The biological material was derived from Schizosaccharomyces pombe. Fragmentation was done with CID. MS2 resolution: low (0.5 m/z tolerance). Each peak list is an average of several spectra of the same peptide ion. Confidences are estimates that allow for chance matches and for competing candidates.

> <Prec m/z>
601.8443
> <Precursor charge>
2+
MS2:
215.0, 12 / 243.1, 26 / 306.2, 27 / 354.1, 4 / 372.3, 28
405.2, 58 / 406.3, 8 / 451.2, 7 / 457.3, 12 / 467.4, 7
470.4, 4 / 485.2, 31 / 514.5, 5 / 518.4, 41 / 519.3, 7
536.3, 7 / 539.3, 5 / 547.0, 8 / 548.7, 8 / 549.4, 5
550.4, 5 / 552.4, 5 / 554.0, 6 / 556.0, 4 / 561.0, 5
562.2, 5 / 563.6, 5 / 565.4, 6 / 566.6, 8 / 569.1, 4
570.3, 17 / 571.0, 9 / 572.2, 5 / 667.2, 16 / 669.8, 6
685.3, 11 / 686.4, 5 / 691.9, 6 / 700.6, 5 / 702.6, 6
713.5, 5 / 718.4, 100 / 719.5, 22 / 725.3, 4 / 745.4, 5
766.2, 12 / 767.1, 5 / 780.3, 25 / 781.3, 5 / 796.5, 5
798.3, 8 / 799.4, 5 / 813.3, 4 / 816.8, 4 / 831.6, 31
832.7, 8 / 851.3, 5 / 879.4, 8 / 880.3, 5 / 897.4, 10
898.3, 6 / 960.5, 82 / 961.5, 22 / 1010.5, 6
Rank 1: LEEILSIVMR
Confidence: 0.98
Runners-up: n/a
Backbone bonds with an ion: 6 of 9
Protein: Putative aldehyde dehydrogenase-like protein C21C3 (SPBC21C3.15c, Q9P7K9)
Position in protein: 254-263
Order not fixed by the main ion series: L1-E2, L5-S6, M9-R10
Peak assignments: 306.2 (y2); 405.2 (y3); 518.4 (y4); 718.4 (y6); 831.6 (y7); 960.5 (y8); 243.1 (b2); 372.3 (b3); 485.2 (b4); 685.3 (b6); 798.3 (b7); 897.4 (b8); 354.1 (b3-H2O); 667.2 (b6-H2O); 780.3 (b7-H2O); 879.4 (b8-H2O); 1010.5 (b9-H2O); 215.0 (a2); 457.3 (a4); 570.3 (a5); 406.3 (y3 isotope); 519.3 (y4 isotope); 686.4 (b6 isotope); 719.5 (y6 isotope); 781.3 (b7-H2O isotope); 799.4 (b7 isotope); 832.7 (y7 isotope); 880.3 (b8-H2O isotope); 898.3 (b8 isotope); 961.5 (y8 isotope)